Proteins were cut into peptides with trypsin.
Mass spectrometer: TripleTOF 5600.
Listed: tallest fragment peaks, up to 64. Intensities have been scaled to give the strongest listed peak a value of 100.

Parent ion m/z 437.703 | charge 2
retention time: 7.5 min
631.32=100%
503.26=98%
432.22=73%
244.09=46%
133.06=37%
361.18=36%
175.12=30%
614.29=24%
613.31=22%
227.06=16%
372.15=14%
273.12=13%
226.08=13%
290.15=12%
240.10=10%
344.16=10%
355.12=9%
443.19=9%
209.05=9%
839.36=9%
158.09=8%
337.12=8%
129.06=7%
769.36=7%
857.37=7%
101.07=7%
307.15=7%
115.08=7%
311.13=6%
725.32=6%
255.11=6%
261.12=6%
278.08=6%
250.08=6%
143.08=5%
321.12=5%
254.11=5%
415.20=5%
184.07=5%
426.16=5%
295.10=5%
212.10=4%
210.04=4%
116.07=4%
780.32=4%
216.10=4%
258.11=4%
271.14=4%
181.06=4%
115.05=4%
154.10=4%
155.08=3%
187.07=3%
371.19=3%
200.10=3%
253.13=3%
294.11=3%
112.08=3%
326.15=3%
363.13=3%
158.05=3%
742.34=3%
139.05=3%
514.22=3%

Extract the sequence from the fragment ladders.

Precursor: m/z 437.703; charge: 2+; neutral mass: 873.391 Da.

y series, C-terminal end first, starting from the mass of water plus a proton (19.018):
y1 175.12: +156.10 = R
y2 290.15: +115.03 = D
y3 361.18: +71.03 = A
y4 432.22: +71.04 = A
y5 503.26: +71.04 = A
y6 631.32: +128.06 = Q
MH+ exceeds the last y ion by 243.08, corresponding to a gap that may be D + Q, or E + N (this step gives no order)

The b-ion series, read from the N-terminus, with a start of 1.007 (one proton):
b2 244.09: +243.08 = a gap that may be D + Q, or E + N, or G + W (this step gives no order)
b3 372.15: +128.06 = Q
b4 443.19: +71.04 = A
b5 514.22: +71.03 = A
Mass difference, last b ion to MH+ minus H2O: 342.17 = a gap that may be R + W (this step gives no order)

From these steps alone: [gap 243.08]QAAADR.

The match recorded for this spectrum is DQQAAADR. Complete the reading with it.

243.08 Da is DQ, whose residues add up to 243.086.
Its calculated mass is 873.394 Da, and the precursor gives 873.391.

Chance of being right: 99%
Peak assignments:
175.12 → y1
290.15 → y2
361.18 → y3
432.22 → y4
503.26 → y5
631.32 → y6
244.09 → b2
372.15 → b3
443.19 → b4
514.22 → b5
158.09 → y1-NH3
273.12 → y2-NH3
415.20 → y4-NH3
613.31 → y6-H2O
614.29 → y6-NH3
307.15 → y6-H2O++
742.34 → y7-NH3
371.19 → y7-H2O++
226.08 → b2-H2O
227.06 → b2-NH3
355.12 → b3-NH3
426.16 → b4-NH3
216.10 → a2
344.16 → a3
143.08 → int AA
187.07 → int AD
200.10 → int QA
258.11 → int AAD
271.14 → int QAA
101.07 → Q immonium